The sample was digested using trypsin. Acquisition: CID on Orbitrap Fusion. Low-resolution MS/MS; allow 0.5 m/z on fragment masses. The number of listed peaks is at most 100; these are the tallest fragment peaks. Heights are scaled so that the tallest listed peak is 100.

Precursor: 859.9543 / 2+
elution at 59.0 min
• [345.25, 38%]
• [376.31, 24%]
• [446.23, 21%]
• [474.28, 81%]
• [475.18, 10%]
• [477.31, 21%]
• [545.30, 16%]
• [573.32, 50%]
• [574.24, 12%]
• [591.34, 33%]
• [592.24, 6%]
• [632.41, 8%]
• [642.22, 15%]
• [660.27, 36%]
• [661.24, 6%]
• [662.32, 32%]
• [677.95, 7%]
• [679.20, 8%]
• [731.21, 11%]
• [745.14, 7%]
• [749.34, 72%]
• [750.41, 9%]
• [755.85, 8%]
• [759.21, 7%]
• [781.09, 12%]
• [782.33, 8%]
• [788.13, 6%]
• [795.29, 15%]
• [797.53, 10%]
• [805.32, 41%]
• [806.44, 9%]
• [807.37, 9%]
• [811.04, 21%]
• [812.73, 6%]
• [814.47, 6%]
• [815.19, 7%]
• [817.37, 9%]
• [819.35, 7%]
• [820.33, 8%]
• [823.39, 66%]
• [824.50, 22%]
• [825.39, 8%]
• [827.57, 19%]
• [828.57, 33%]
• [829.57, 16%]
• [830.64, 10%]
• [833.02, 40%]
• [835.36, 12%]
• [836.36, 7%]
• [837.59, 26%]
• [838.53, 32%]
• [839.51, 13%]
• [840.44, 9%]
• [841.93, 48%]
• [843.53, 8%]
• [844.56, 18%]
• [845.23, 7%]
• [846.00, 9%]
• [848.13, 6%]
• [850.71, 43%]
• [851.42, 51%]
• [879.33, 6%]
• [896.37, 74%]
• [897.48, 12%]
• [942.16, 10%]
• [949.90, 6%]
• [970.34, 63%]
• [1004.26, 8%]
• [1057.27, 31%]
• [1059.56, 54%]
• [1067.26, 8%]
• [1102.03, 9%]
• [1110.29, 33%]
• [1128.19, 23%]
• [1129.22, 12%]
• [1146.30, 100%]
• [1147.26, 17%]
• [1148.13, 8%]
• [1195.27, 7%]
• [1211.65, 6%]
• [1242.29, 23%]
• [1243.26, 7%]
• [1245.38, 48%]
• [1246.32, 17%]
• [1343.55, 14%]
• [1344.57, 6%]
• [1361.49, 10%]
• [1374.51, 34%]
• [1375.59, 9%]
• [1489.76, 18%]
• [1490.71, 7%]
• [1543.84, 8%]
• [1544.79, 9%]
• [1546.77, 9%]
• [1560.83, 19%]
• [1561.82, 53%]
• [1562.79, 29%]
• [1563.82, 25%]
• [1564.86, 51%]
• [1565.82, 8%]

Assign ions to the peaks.
345.25 b1, 376.31 y1, 446.23 a2, 474.28 b2, 475.18 b2 iso1, 477.31 y2, 545.30 a3, 573.32 b3, 574.24 b3 iso1, 591.34 y3, 592.24 y3 iso1, 632.41 a4, 642.22 b4-H2O, 660.27 b4, 661.24 b4 iso1, 662.32 y4, 749.34 y5, 750.41 y5 iso1, 805.32 b5-H2O, 806.44 b5-H2O iso1, 823.39 b5, 824.50 b5 iso1, 850.71 precursor-H2O++, 879.33 y6-NH3, 896.37 y6, 897.48 y6 iso1, 970.34 b6, 1057.27 b7, 1059.56 y7, 1146.30 y8, 1147.26 y8 iso1, 1245.38 y9, 1246.32 y9 iso1, 1343.55 b10, 1344.57 b10 iso1, 1374.51 y10, 1375.59 y10 iso1

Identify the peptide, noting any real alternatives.
[TMT6plex]-DEVSYFSANTK[TMT6plex] - 99%